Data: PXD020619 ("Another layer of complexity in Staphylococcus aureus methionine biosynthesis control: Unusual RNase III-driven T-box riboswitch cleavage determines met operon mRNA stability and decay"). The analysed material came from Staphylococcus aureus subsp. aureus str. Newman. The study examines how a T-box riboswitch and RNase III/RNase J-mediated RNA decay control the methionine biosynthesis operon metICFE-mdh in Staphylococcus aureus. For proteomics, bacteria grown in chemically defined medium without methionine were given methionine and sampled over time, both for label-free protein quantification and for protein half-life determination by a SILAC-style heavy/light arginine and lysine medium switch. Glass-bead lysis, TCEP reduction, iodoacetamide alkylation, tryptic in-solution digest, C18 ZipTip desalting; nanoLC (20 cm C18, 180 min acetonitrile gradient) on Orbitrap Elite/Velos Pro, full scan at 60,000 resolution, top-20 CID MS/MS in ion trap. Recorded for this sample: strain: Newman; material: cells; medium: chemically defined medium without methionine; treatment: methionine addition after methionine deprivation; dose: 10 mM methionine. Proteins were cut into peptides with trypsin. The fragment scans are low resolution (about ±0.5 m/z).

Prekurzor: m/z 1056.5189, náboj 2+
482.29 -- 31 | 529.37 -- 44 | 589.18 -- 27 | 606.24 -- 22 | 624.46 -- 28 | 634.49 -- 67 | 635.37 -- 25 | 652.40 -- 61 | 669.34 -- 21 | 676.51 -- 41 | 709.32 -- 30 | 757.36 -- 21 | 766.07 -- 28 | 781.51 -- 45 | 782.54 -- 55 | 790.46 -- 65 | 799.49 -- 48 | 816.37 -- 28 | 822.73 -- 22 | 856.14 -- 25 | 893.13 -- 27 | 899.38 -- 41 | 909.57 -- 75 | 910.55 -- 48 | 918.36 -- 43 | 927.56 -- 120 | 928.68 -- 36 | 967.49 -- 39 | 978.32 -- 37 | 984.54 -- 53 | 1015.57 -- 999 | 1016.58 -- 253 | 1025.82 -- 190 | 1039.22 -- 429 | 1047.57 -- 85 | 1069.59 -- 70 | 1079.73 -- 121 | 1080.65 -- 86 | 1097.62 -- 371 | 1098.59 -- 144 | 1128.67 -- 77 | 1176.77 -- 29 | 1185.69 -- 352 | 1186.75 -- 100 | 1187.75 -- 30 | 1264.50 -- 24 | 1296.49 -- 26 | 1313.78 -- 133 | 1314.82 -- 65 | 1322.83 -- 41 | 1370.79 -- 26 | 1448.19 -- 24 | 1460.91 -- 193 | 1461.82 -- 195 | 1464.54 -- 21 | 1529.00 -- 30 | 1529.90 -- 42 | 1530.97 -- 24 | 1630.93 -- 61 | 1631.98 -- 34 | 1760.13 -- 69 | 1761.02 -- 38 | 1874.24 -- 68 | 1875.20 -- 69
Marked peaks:
- y4, 529.37
- y5 +F, 676.51
- y6 +N, 790.46
- y8 +PQ, 1015.57
- y9 +L, 1128.67
- y10 +G, 1185.69
- y11 +Q, 1313.78
- y12 +F, 1460.91
- y14 +GI, 1630.93
- b4, 482.29
- b6 +GI, 652.40
- b7 +F, 799.49
- b8 +Q, 927.56
- b9 +G, 984.54
- b10 +L, 1097.62
- b12 +PQ, 1322.83
- b6-H2O, 634.49
- b7-H2O, 781.51
- b7-NH3, 782.54
- b8-H2O, 909.57
- b9-NH3, 967.49
- b10-H2O, 1079.73
- b11-H2O, 1176.77
- a6, 624.46
- a10, 1069.59
- parent-H2O++, 1047.57
- b8 isotope, 928.68
- y8 isotope, 1016.58
- b10 isotope, 1098.59
- y10 isotope, 1186.75
- y11 isotope, 1314.82
- y12 isotope, 1461.82
- y14 isotope, 1631.98
Possible peptides:
* HTNEGIFQGLPQNFNVMR(+10.01), probability 99%
Modified residues: a heavy SILAC label on R18
Molecular formula: C86[13C]6H140N24[15N]4O27S
Precursor error: -0.6 ppm
Share of listed intensity explained: 72%
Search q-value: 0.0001
Protein match: Para-aminobenzoate synthase component II (pabA, A0A0H3K6Q7)
Measured neutral mass: 2111.023 Da
Order taken from the database: H1-E4, G5-I6, P11-Q12, N15-R18